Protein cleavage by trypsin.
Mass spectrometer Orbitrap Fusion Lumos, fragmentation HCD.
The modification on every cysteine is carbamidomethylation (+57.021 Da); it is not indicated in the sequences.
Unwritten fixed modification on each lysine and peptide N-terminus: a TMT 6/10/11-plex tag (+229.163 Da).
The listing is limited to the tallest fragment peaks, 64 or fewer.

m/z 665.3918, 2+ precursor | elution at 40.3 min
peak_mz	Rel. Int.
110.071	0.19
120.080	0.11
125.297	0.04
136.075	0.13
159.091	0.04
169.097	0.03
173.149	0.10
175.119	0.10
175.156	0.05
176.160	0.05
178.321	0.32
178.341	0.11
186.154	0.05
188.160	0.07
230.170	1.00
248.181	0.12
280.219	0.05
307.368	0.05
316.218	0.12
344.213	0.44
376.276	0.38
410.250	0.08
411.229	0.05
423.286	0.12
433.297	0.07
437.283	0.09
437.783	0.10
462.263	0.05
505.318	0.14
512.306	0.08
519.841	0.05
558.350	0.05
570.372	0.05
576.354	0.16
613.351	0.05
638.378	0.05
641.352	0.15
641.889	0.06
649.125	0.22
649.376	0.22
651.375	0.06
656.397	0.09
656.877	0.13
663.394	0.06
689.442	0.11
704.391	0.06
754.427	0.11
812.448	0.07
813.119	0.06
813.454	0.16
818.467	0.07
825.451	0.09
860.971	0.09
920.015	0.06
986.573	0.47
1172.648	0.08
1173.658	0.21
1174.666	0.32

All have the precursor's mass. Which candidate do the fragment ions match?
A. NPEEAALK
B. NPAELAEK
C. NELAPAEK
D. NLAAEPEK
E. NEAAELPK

Result: B, NPAELAEK. Number of matched b and y ions: 4 for A, 11 for B, 7 for C, 5 for D and 3 for E.

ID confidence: almost certain, 99%
Peaks accounted for: 376.276 (y1), 505.318 (y2), 576.354 (y3), 689.442 (y4), 818.467 (y5), 986.573 (y7), 344.213 (b1), 512.306 (b3), 641.352 (b4), 754.427 (b5), 825.451 (b6), 558.350 (y3-H2O), 316.218 (a1), 613.351 (a4), 656.397 (precursor-H2O^2), 656.877 (precursor-NH3^2), 230.170 (whole tag)